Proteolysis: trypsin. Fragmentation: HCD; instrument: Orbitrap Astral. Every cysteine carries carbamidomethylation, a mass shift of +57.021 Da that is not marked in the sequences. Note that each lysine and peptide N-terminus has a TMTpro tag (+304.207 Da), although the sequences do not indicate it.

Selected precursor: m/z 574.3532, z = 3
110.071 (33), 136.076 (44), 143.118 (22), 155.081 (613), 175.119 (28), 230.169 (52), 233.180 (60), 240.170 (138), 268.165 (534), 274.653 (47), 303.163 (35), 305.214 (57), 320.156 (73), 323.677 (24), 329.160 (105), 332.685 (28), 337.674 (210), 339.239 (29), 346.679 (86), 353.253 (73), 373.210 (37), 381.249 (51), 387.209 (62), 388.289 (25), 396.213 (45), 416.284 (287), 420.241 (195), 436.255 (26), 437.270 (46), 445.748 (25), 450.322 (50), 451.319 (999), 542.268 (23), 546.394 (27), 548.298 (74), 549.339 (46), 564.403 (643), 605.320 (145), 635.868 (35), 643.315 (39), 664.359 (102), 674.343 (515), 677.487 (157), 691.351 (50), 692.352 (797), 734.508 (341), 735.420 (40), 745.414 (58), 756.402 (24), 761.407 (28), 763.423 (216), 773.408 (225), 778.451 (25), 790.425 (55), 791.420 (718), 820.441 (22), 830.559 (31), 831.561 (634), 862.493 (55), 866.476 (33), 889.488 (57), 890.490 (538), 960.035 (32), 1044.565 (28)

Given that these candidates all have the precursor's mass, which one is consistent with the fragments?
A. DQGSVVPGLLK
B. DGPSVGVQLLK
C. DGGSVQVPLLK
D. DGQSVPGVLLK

(A)
Matched ions (b and y): 13 for A, 5 for B, 5 for C and 8 for D.

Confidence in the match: 99%
Fragment ions:
mz,ion
451.319,y1
564.403,y2
677.487,y3
734.508,y4
831.561,y5
416.284,y5++
420.241,b1
548.298,b2
605.320,b3
692.352,b4
791.420,b5
890.490,b6
1044.565,b8
546.394,y2-H2O
674.343,b4-H2O
773.408,b5-H2O
664.359,a4
763.423,a5
862.493,a6
155.081,int(PG)
268.165,int(PGL)
381.249,int(PGLL)
305.214,whole tag